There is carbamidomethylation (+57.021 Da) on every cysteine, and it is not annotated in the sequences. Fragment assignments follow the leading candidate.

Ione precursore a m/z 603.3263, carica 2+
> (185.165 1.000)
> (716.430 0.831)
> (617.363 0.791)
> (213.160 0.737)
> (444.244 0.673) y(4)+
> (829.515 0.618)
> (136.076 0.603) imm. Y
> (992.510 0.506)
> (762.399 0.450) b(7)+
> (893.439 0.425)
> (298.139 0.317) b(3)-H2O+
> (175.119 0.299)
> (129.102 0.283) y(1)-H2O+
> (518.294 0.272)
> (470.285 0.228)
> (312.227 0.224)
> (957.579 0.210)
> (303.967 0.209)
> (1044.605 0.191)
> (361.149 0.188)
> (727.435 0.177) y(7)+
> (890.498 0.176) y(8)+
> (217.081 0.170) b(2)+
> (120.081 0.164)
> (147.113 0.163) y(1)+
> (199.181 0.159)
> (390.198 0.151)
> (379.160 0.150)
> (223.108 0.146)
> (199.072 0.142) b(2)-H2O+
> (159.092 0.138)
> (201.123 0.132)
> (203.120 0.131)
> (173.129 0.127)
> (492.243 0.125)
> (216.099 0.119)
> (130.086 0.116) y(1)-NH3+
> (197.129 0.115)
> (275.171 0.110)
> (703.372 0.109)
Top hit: DTVYAVIPAEK 0.99
Mods: none
Calculated monoisotopic mass: 1204.6340 Da
Share of listed intensity explained: 28%
Source protein: ATP synthase mitochondrial F1 complex assembly factor 1 (ATPAF1, Q5TC12)
Residues: 173-183
Residues whose order the peaks leave open: D1-T2, A5-I7, P8-E10

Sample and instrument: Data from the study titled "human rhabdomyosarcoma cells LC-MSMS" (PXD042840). Species sampled: Homo sapiens. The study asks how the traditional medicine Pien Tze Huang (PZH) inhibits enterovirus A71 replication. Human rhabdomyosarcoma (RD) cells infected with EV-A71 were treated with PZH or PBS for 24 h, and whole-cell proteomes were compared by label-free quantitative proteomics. The sample: run type: blank. Protease used: trypsin. Tandem mass spectra were obtained on Q Exactive HF by means of HCD fragmentation.